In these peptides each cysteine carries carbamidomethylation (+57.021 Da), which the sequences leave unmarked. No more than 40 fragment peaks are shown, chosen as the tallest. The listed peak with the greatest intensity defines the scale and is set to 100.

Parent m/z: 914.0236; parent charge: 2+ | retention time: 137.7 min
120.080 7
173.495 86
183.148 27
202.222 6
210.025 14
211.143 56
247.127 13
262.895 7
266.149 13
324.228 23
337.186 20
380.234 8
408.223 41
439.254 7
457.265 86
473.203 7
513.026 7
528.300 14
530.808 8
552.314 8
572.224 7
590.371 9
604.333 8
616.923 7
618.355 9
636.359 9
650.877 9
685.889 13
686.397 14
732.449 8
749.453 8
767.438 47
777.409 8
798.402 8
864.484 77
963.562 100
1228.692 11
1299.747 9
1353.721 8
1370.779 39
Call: KPAAGLSAAPVPPAAAPLLD (prob. 90%)
Formula: C84H139N21O24
Theoretical neutral mass: 1826.0302 Da
Mass error: +1.3 ppm
Matched intensity: 71%
Bond coverage: 8 of 19
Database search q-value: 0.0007
Protein: Reticulon-4 (Rtn4, Q99P72)
Protein positions: 59-78
Cleavage: one end was not made by the enzyme
Annotation:
963.562  b11
457.265  y4
864.484  b10
211.143  internal-PL
767.438  b9
408.223  b5-NH3
1370.779  b16
183.148  internal-PL-CO
324.228  internal-PLL
337.186  internal-PPAA
686.397  b16++ isotope
528.300  y5
266.149  internal-PPA
247.127  y2
685.889  b16++
1228.692  b14
1299.747  b15
530.808  b12++
439.254  y4-H2O

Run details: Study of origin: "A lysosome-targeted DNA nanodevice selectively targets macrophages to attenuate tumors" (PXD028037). The origin of the sample is Mus musculus. The study asks why tumor-associated macrophages cross-present antigens poorly, linking this to hyperactive lysosomal cysteine protease activity, and tests a lysosome-targeted DNA nanodevice (E64-DNA) that inhibits these proteases in mouse tumor models. Proteomics compared whole-cell lysates of M1 and M2 bone marrow-derived macrophages and sorted M1-like and M2-like tumor-associated macrophages. Cells lysed in 4% sodium deoxycholate, reduced with DTT, alkylated with iodoacetamide, trypsin digested overnight, SDC removed by TFA precipitation, desalted on Oasis HLB µElution plate; LC-MS/MS on Orbitrap Fusion Lumos. Cleaved with trypsin. Mass spectrometer: Orbitrap Fusion Lumos. Fragmentation method: HCD.